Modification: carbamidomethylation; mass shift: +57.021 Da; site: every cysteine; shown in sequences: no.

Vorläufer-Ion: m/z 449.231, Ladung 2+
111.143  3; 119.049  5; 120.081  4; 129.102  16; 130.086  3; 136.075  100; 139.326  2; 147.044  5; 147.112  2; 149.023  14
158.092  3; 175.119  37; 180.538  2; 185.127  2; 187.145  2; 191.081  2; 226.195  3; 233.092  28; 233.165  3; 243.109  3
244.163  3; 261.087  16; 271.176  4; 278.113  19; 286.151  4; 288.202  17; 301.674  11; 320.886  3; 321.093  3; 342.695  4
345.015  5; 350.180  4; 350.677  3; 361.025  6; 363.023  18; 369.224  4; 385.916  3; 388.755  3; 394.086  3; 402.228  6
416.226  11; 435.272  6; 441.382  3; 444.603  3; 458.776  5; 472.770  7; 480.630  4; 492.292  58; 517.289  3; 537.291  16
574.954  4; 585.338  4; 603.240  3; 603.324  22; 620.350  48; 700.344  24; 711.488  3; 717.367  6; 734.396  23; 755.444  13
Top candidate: YNQGFIR [0.99]
Molecular formula: C41H60N12O11
Explained intensity: 57%
Cleavages seen: 6 of 6
Protein match: NADH dehydrogenase [ubiquinone] 1 alpha subcomplex subunit 10, mitochondrial (NDUFA10, O95299)
Order not fixed by the main ion series: none
Ion assignments:
immonium Y	136.08
y4	492.29
y5	620.35
y1	175.12
y6	734.40
y5-NH3	603.32
b2	278.11
y2	288.20
b2-NH3	261.09
y6-NH3	717.37
y3	435.27
immonium F	120.08
y2-NH3	271.18
int NQ	243.11
y1-NH3	158.09

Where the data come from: The material is from Homo sapiens. Ion dissociation was performed by HCD.